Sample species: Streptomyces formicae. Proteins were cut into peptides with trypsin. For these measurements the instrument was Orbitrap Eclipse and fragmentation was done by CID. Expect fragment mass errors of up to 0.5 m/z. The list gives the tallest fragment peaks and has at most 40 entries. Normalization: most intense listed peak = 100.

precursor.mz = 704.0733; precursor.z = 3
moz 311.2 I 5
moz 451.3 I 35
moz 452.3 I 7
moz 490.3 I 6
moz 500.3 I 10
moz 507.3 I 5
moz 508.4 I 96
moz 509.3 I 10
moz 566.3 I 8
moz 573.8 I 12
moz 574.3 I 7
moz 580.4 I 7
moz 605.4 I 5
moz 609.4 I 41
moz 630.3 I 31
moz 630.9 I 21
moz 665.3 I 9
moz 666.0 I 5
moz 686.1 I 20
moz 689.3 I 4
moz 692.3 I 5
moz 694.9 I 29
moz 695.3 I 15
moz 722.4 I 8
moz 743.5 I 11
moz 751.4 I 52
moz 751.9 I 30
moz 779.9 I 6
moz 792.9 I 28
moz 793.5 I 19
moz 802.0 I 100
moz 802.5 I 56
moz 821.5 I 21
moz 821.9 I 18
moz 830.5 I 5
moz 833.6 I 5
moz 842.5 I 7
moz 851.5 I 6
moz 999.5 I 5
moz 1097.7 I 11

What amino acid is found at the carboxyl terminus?
K, that is, lysine.

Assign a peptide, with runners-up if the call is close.
1. (+304.21)-HTLEDVFLELTGK(+304.21) (99%)

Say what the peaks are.
451.3 = y1 | 452.3 = y1 isotope | 490.3 = y2-H2O | 500.3 = b6(2+) | 508.4 = y2 | 509.3 = y2 isotope | 573.8 = b7(2+) | 609.4 = y3 | 630.3 = b8(2+) | 686.1 = b9-H2O(2+) | 694.9 = b9(2+) | 722.4 = y4 | 751.4 = b10(2+) | 792.9 = b11-H2O(2+) | 802.0 = b11(2+) | 821.5 = b12-H2O(2+) | 830.5 = b12(2+) | 833.6 = y5-H2O | 851.5 = y5 | 999.5 = b6

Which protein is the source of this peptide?
ABC-type xenobiotic transporter (KY5_1850, A0A291Q5Q5), residues 291 to 303.